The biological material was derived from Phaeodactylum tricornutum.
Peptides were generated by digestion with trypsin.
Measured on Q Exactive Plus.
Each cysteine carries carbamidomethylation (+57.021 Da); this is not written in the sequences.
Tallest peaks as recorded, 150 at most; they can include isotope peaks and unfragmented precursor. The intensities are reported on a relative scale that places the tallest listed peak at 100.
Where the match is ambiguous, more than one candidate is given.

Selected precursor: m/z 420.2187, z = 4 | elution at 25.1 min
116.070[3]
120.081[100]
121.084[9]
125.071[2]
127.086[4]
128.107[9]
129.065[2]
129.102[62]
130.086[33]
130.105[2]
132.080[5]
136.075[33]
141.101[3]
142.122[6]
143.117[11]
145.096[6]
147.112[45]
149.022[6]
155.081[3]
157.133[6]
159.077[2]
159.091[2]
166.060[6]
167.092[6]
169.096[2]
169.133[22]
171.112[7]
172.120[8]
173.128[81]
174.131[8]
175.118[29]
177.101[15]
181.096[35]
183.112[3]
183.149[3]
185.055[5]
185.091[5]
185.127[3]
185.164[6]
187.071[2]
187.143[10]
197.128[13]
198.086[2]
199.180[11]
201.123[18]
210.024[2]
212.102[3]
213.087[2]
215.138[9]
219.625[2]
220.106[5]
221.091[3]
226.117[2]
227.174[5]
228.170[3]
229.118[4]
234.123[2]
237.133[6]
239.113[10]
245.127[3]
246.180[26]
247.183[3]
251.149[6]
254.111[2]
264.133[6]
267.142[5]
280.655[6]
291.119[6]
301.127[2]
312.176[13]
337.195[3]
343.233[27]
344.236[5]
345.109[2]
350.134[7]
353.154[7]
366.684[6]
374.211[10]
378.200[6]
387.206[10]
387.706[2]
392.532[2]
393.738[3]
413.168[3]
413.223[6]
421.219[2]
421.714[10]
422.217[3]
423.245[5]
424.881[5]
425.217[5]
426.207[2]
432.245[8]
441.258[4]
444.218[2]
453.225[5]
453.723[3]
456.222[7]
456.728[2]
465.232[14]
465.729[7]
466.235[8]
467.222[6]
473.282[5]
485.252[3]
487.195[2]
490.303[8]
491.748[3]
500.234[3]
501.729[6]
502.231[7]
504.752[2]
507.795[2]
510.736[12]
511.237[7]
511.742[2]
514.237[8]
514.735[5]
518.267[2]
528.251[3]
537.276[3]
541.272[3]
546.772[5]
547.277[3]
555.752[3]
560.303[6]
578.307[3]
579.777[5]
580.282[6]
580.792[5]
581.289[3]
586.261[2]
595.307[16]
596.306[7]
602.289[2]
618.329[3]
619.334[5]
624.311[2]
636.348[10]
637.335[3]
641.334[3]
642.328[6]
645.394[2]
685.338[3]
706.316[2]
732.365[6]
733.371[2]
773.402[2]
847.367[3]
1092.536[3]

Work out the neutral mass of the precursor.
Applying (m/z − 1.00728) × 4 yields 1676.846 Da.

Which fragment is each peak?
immonium F = 120.081 | immonium F 13C = 121.084 | y1-H2O = 129.102 | y1-NH3 = 130.086 | y1-H2O 13C = 130.105 | y1 = 147.112 | y3^2 = 172.120 | y2-H2O = 228.170 | b2 = 239.113 | y2 = 246.180 | y2 13C = 247.183 | y3 = 343.233 | y3 13C = 344.236 | b3 = 353.154 | b7-H2O^2 = 378.200 | b7^2 = 387.206 | b7^2 13C = 387.706 | y8-H2O^2 = 444.218 | y8^2 = 453.225 | y8^2 13C = 453.723 | b8^2 = 467.222 | y4-NH3 = 473.282 | y4 = 490.303 | b9-H2O^2 = 501.729 | b9-NH3^2 = 502.231 | b9^2 = 510.736 | b9^2 13C = 511.237 | b9^2 13C2 = 511.742 | b5 = 537.276 | b11-NH3^2 = 586.261 | b6-H2O = 618.329 | b6 = 636.348 | b7 = 773.402

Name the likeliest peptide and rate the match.
HTNIAVHCSPAFPVK, very strong

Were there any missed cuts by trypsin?
None were missed.

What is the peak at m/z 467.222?
At m/z 467.222 the ion is b8^2, which denotes the first 8 residues (HTNIAVHC), charge 2+.

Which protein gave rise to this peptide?
Small ribosomal subunit protein uS17 N-terminal domain-containing protein (PHATRDRAFT_28562, B7G2U6), residues 113 to 127.

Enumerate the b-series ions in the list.
b2, b3, b5, b6, b7, b8 and b9.